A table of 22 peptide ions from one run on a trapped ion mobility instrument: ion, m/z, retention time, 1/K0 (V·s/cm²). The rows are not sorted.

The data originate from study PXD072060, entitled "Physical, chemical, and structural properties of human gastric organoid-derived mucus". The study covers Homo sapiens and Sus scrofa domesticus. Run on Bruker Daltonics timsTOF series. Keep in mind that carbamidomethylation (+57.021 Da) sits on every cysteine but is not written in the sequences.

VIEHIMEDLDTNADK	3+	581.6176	34.3	0.770
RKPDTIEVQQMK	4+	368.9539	15.8	0.680
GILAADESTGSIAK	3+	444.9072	25.9	0.749
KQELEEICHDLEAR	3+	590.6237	33.3	0.813
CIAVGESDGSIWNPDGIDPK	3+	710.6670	43.8	0.919
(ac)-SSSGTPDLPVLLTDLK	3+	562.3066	60.5	0.848
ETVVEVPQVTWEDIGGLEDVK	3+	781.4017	60.8	0.958
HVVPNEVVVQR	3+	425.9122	19.7	0.733
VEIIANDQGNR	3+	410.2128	15.8	0.742
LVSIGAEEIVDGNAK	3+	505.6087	36.2	0.785
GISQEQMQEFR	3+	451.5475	25.1	0.739
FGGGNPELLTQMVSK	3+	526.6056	43.3	0.799
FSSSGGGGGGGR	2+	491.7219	2.2	0.777
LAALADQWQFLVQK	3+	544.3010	54.7	0.779
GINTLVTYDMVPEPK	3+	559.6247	45.3	0.791
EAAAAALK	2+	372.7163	6.7	0.711
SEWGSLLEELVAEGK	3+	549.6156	67.8	0.788
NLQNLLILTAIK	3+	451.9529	60.0	0.735
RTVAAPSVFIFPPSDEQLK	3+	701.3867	49.5	0.831
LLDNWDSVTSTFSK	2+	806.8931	47.4	1.011
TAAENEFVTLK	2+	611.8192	28.3	0.867
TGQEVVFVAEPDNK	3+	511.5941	27.6	0.772